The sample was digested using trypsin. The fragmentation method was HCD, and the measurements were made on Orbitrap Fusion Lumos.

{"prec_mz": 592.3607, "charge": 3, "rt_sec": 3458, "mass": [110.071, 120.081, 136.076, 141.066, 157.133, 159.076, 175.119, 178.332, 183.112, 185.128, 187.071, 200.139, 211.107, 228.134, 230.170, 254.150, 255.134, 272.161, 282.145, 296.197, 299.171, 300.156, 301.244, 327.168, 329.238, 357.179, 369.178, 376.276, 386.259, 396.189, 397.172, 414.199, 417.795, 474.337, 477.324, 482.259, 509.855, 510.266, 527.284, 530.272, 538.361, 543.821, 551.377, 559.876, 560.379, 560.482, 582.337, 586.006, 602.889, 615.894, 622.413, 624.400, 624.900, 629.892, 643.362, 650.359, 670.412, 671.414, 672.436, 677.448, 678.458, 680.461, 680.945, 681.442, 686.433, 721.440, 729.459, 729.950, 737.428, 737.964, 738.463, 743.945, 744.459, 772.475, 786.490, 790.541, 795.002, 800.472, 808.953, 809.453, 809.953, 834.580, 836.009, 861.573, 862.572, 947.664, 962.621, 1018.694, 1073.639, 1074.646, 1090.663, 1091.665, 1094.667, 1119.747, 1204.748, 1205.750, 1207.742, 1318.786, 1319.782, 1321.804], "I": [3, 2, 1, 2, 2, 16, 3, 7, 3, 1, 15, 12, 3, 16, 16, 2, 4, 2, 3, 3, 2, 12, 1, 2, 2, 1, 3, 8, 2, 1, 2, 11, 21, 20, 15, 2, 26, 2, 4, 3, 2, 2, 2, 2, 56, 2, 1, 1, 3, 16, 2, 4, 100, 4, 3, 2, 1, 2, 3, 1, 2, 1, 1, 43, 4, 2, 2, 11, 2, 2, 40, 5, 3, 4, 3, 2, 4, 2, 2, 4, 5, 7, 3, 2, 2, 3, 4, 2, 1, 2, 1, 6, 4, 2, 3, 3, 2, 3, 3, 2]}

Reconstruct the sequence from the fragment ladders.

The precursor at m/z 592.3607, charge 3+, has a neutral mass of 1774.060 Da.

y ions, from the C-terminus, starting at water plus a proton (19.018):
y1 376.276: +357.258 = K(+229.16)
y2 477.324: +101.048 = T
y3 834.580: +357.256 = K(+229.16)
y4 947.664: +113.084 = L/I
y5 1018.694: +71.030 = A
y6 1119.747: +101.053 = T
From the final y ion to the full peptide (MH+): 655.32 = an open gap

b-ion series, N-terminus onward, starting at 1.007 (a proton):
b(n) 187.071: +186.064 = tentatively W, or A + D, or E + G, order unknown
b(n) 300.156: +113.085 = L/I
b(n) 414.199: +114.043 = N
b(n) 527.284: +113.085 = L/I

Given the precursor mass, the b ion at 527.284 and the y ion at 1119.747 break bonds that are 129.04 apart: E

Sequence with mass gaps: <186.064>LNLETALK[TMT6plex]TK[TMT6plex]. I and L are not distinguished.

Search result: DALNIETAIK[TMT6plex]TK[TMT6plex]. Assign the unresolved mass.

186.064 Da is DA, whose residues add up to 186.064.
Its calculated mass is 1774.061 Da, and the precursor gives 1774.060.

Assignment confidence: 99%
Ions assigned: 157.133 int AL-CO | 159.076 a2 | 185.128 int AL | 187.071 b2 | 200.139 int LN-CO | 228.134 int LN | 230.170 tag ion | 272.161 a3 | 282.145 b3-H2O | 299.171 int ALN | 300.156 b3 | 357.179 int NIE | 376.276 y1 | 396.189 b4-H2O | 397.172 b4-NH3 | 414.199 b4 | 417.795 y3 2+ | 474.337 y4 2+ | 477.324 y2 | 509.855 y5 2+ | 527.284 b5 | 551.377 y6-H2O 2+ | 560.379 y6 2+ | 615.894 y7-H2O 2+ | 624.900 y7 2+ | 672.436 y8-H2O 2+ | 681.442 y8 2+ | 729.459 y9-H2O 2+ | 729.950 y9-NH3 2+ | 738.463 y9 2+ | 786.490 y10-NH3 2+ | 795.002 y10 2+ | 834.580 y3 | 947.664 y4 | 1018.694 y5 | 1119.747 y6